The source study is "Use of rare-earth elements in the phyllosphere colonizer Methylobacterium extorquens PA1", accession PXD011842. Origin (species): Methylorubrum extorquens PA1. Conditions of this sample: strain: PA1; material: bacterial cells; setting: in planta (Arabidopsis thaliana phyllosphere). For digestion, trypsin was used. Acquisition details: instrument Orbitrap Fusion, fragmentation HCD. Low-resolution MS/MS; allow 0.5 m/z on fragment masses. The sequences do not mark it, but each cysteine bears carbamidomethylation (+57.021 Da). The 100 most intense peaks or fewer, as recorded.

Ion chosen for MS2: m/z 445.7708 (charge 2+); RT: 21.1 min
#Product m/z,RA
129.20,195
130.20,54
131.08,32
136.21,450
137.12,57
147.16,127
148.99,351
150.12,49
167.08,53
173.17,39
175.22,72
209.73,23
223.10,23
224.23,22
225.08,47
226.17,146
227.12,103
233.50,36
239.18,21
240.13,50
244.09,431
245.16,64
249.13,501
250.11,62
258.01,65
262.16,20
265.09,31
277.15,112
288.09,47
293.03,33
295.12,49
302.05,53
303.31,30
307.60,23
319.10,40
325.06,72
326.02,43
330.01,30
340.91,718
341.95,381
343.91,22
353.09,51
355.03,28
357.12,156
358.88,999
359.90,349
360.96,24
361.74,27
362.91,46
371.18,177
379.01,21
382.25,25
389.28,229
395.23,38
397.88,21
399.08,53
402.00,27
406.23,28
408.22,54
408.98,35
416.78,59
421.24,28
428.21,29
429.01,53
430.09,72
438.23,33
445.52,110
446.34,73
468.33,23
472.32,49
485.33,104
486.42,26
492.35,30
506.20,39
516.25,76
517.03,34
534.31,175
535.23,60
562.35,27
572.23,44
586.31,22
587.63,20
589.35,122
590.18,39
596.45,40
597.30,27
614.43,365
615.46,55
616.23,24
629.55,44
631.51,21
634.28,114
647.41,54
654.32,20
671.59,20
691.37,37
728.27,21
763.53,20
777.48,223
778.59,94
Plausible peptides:
1. LYEKLPK (0.99)
Elemental formula: C43H71N9O11 | Precursor mass error: -0.3 ppm | Species: Methylorubrum extorquens | Precursor neutral mass: 889.527 Da
Explained peaks: 129.20 -> y(1)-H2O, 136.21 -> immonium Y, 147.16 -> y(1), 226.17 -> y(2)-H2O, 244.09 -> y(2), 249.13 -> a(2), 277.15 -> b(2), 357.12 -> y(3), 389.28 -> y(6)²⁺, 406.23 -> b(3), 468.33 -> y(4)-NH3, 485.33 -> y(4), 486.42 -> y(4) isotope, 516.25 -> b(4)-H2O, 534.31 -> b(4), 535.23 -> b(4) isotope, 614.43 -> y(5), 615.46 -> y(5) isotope, 647.41 -> b(5), 777.48 -> y(6), 778.59 -> y(6) isotope